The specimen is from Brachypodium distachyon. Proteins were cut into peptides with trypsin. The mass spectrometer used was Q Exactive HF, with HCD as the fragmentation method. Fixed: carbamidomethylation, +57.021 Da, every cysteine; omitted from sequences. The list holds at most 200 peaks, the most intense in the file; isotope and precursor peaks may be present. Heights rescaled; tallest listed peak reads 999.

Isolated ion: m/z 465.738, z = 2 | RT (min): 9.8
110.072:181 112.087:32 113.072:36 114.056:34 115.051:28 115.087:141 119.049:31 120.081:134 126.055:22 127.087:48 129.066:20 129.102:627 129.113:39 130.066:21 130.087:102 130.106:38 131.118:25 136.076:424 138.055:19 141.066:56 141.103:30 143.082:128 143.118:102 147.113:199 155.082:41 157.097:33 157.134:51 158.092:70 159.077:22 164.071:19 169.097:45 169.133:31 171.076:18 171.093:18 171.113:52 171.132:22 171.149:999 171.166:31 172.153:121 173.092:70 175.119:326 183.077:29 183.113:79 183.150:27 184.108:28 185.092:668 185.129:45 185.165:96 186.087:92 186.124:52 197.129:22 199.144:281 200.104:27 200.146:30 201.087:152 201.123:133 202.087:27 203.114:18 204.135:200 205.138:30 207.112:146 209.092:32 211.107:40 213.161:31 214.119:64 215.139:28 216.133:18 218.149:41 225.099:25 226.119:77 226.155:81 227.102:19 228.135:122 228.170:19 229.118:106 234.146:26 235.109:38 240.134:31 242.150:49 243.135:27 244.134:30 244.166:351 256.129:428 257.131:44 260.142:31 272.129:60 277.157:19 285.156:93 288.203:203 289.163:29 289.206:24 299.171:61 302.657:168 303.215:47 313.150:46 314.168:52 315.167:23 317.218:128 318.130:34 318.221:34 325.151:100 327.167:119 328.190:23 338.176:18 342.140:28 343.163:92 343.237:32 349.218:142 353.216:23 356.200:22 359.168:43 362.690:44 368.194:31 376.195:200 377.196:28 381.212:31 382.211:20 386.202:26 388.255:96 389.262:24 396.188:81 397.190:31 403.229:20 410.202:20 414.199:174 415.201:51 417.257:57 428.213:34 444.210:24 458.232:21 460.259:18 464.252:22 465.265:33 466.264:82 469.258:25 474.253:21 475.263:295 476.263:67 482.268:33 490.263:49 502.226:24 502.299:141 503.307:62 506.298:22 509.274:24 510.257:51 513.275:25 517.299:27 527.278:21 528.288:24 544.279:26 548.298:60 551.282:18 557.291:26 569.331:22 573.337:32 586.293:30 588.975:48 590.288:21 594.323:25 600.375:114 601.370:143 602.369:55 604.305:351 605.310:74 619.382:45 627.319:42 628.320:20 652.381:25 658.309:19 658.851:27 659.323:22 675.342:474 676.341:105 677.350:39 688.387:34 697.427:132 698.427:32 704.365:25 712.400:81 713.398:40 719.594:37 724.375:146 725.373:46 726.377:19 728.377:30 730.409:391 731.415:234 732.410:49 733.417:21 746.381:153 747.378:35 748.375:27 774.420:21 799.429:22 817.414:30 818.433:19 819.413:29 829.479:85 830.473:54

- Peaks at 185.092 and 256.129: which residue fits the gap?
  The spacing comes out at 71.037. That corresponds to alanine (A), residue mass 71.037.

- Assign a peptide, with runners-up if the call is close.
  [+42.0106]-AAAAEVSNR [almost certain, 99%]

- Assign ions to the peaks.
  - 112.087: immonium R-NH3
- 114.056: b(1)
- 129.113: immonium R
- 157.097: a(2)
- 158.092: y(1)-NH3
- 175.119: y(1)
- 185.092: b(2)
- 214.119: int. AAA
- 228.135: a(3)
- 256.129: b(3)
- 257.131: b(3) isotope
- 289.163: y(2)
- 299.171: a(4)
- 302.657: y(5)^2
- 327.167: b(4)
- 338.176: y(6)^2
- 343.163: int. AAAE
- 359.168: y(3)-NH3
- 376.195: y(3)
- 377.196: y(3) isotope
- 458.232: y(4)-NH3
- 475.263: y(4)
- 476.263: y(4) isotope
- 586.293: y(5)-H2O
- 604.305: y(5)
- 605.310: y(5) isotope
- 675.342: y(6)
- 676.341: y(6) isotope
- 677.350: y(6) 2nd isotope
- 746.381: y(7)
- 747.378: y(7) isotope
- 748.375: y(7) 2nd isotope
- 817.414: y(8)
Looks chimeric with: VVEVNALGK, 2+, precursor 464.78. Ions: y(1) 147.113, b(2) 199.144, y(2) 204.135, y(3) 317.218, b(3) 328.190, y(4) 388.255, y(5) 502.299, y(6) 601.370, y(7) 730.409, y(8) 829.479